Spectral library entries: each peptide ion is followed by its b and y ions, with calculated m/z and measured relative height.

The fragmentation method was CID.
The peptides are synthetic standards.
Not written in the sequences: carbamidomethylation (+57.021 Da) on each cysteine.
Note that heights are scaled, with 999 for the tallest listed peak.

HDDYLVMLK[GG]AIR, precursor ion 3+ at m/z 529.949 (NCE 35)
175.119 150 y(1)
253.093 30 b(2)
288.203 350 y(2)
301.193 80 y(4)(2+)
322.637 30 b(5)(2+)
357.735 360 y(5)(2+)
359.240 509 y(3)
368.120 40 b(3)
372.172 80 b(6)(2+)
423.255 549 y(6)(2+)
437.692 130 b(7)(2+)
472.789 170 y(7)(2+)
494.234 90 b(8)(2+)
601.378 739 y(4)
610.863 20 y(9)(2+)
615.303 70 b(9)(2+)
644.267 549 b(5)
650.821 40 b(10)(2+)
668.376 10 y(10)(2+)
707.363 60 b(11)(2+)
714.462 460 y(5)
725.890 50 y(11)(2+)
743.336 999 b(6)
845.503 350 y(6)
874.376 400 b(7)
944.571 30 y(7)
987.460 230 b(8)

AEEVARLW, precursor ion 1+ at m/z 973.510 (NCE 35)
318.181 20 y(2)
330.130 80 b(3)
429.198 80 b(4)
474.282 30 y(3)
500.235 70 b(5)
545.319 50 y(4)
644.388 689 y(5)
656.336 959 b(6)
769.420 390 b(7)
773.430 999 y(6)
902.473 20 y(7)

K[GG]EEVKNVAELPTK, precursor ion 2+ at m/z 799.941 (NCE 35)
248.160 40 y(2)
329.692 30 y(6)(2+)
345.213 699 y(3)
372.188 110 b(2)
421.722 10 b(6)(2+)
436.248 10 y(8)(2+)
458.297 589 y(4)
471.256 20 b(7)(2+)
501.230 170 b(3)
571.296 20 b(9)(2+)
587.340 110 y(5)
600.299 270 b(4)
614.351 70 y(11)(2+)
627.838 90 b(10)(2+)
658.377 230 y(6)
676.364 70 b(11)(2+)
678.872 60 y(12)(2+)
726.888 80 b(12)(2+)
728.394 120 b(5)
757.445 90 y(7)
842.437 30 b(6)
871.488 290 y(8)
941.505 170 b(7)
999.583 280 y(9)
1012.542 120 b(8)
1098.652 240 y(10)
1141.585 579 b(9)
1227.694 280 y(11)
1254.669 999 b(10)
1351.722 10 b(11)
1356.737 20 y(12)
1452.769 10 b(12)

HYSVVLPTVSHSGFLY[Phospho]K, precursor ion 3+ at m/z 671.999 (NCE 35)
244.119 20 b(4)(2+)
293.653 20 b(5)(2+)
301.130 180 b(2)
325.651 20 y(4)(2+)
350.195 10 b(6)(2+)
354.162 20 y(5)(2+)
388.162 30 b(3)
390.142 70 y(2)
397.678 40 y(6)(2+)
398.721 20 b(7)(2+)
449.245 30 b(8)(2+)
466.207 50 y(7)(2+)
487.230 40 b(4)
498.779 30 b(9)(2+)
503.227 80 y(3)
509.723 70 y(8)(2+)
542.295 50 b(10)(2+)
559.258 140 y(9)(2+)
586.298 120 b(5)
609.781 70 y(10)(2+)
610.825 120 b(11)(2+)
650.295 220 y(4)
654.341 999 b(12)(2+)
658.308 210 y(11)(2+)
682.852 50 b(13)(2+)
699.382 120 b(6)
707.316 100 y(5)
714.850 90 y(12)(2+)
756.386 60 b(14)(2+)
764.384 210 y(13)(2+)
794.348 160 y(6)
796.435 70 b(7)
812.928 50 b(15)(2+)
813.918 190 y(14)(2+)
857.434 639 y(15)(2+)
897.483 30 b(8)
931.407 80 y(7)
934.443 40 b(16)(2+)
938.966 360 y(16)(2+)
996.551 30 b(9)
1018.439 70 y(8)
1083.583 60 b(10)
1117.508 40 y(9)
1218.555 10 y(10)
1315.608 80 y(11)

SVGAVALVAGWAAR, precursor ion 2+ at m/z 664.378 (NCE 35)
244.129 10 b(3)
246.156 110 y(2)
315.166 30 b(4)
317.193 150 y(3)
414.235 70 b(5)
485.272 50 b(6)
503.272 320 y(4)
507.298 20 y(10)(2+)
542.817 10 y(11)(2+)
560.294 999 y(5)
571.327 40 y(12)(2+)
598.356 140 b(7)
620.862 10 y(13)(2+)
631.331 470 y(6)
697.424 130 b(8)
730.399 400 y(7)
768.461 350 b(9)
825.483 220 b(10)
843.484 250 y(8)
914.521 350 y(9)
1011.562 140 b(11)
1013.589 110 y(10)
1082.599 200 b(12)
1084.626 20 y(11)
1141.648 50 y(12)
1153.636 90 b(13)